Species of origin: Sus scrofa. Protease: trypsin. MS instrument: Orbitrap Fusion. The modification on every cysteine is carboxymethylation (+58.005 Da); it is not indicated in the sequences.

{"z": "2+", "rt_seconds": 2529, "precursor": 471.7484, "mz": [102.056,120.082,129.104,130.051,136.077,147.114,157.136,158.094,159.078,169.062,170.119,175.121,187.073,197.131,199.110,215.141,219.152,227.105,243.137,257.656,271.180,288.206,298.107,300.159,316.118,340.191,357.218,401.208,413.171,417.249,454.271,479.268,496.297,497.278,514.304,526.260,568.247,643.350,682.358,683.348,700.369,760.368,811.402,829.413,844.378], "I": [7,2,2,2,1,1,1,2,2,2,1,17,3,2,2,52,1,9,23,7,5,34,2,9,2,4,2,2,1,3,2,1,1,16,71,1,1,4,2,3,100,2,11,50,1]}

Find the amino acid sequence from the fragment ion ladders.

From precursor m/z 471.7484 and charge 2+, the neutral mass comes to 941.482 Da.

y series, read from the C-terminus, starting from water plus a proton (19.018):
y1 175.121: +156.103 = R
y2 288.206: +113.085 = L/I
y3 417.249: +129.043 = E
y4 514.304: +97.055 = P
y5 643.350: +129.046 = E
y6 700.369: +57.019 = G
y7 829.413: +129.044 = E
Mass difference, last y ion to MH+: 113.08 = L/I

Take a proton (1.007) as the start and read the b series from the N-terminus:
b2 243.137: +242.130 = a gap, perhaps E + L/I, or K + N
b3 300.159: +57.022 = G
b5 526.260: +226.101 = a gap, perhaps E + P
What is left from the last b ion to MH+ less water: 398.22 = a gap, not read here

Matched peptide: IEGEPELR. Calculated mass: 941.482 Da. The masses do not tell L from I, so that choice is not read from the ladders.

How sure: confident
Ion assignments: 700.37 is y6 | 514.30 is y4 | 215.14 is a2 | 829.41 is y7 | 288.21 is y2 | 243.14 is b2 | 175.12 is y1 | 497.28 is y4-NH3 | 811.40 is y7-H2O | 227.11 is int(EP) | 300.16 is b3 | 102.06 is imm(E) | 257.66 is y4^2 | 271.18 is y2-NH3 | 340.19 is int(PEL) | 643.35 is y5 | 683.35 is y6-NH3 | 187.07 is int(EG) | 417.25 is y3 | 169.06 is int(EG-H2O) | 298.11 is int(EGE-H2O) | 158.09 is y1-NH3 | 199.11 is int(EP-CO) | 682.36 is y6-H2O | 316.12 is int(EGE) | 159.08 is int(EG-CO) | 526.26 is b5 | 413.17 is int(EGEP) | 496.30 is y4-H2O